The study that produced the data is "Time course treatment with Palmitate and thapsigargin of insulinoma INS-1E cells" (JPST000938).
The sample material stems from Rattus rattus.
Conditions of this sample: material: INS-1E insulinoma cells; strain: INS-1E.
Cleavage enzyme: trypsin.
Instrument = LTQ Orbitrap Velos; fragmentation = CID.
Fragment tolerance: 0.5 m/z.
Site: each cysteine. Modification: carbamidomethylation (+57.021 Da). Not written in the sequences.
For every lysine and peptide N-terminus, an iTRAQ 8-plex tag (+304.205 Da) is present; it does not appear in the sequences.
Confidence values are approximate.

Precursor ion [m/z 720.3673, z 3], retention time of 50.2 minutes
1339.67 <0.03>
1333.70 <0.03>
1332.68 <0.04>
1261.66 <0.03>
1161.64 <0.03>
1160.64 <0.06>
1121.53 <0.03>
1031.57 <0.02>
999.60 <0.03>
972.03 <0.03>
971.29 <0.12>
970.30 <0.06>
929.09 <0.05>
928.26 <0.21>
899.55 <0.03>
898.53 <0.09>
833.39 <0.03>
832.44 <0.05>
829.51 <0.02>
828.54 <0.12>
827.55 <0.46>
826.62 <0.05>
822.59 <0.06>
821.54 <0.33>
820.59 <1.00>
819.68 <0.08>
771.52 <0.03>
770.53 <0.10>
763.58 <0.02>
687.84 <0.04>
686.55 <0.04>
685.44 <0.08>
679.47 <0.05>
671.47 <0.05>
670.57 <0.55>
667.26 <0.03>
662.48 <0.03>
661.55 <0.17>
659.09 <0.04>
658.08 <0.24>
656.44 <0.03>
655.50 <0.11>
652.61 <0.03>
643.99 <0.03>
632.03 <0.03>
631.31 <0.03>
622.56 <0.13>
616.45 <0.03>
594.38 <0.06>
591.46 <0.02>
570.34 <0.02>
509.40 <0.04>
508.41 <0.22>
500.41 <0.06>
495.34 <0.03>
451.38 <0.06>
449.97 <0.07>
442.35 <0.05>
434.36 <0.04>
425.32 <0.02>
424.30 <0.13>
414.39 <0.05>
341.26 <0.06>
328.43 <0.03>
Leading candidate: ECILPGGETAGDM(ox)GK
Conf.: 0.99
Precursor error: -2.7 ppm | Bond coverage: 10 of 14 | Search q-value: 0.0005
Fragment ions: 451.38 (y1) | 508.41 (y2) | 655.50 (y3) | 770.53 (y4) | 827.55 (y5) | 414.39 (y5++) | 898.53 (y6) | 999.60 (y7) | 500.41 (y7++) | 1339.67 (y11) | 670.57 (y11++) | 594.38 (b2) | 820.59 (b4) | 1031.57 (b7) | 1160.64 (b8) | 1261.66 (b9) | 1332.68 (b10) | 826.62 (b13++) | 661.55 (y11-H2O++) | 658.08 (b10-H2O++) | 679.47 (a3) | 509.40 (y2 isotope) | 656.44 (y3 isotope) | 771.52 (y4 isotope) | 821.54 (b4 isotope) | 828.54 (y5 isotope) | 1161.64 (b8 isotope) | 1333.70 (b10 isotope)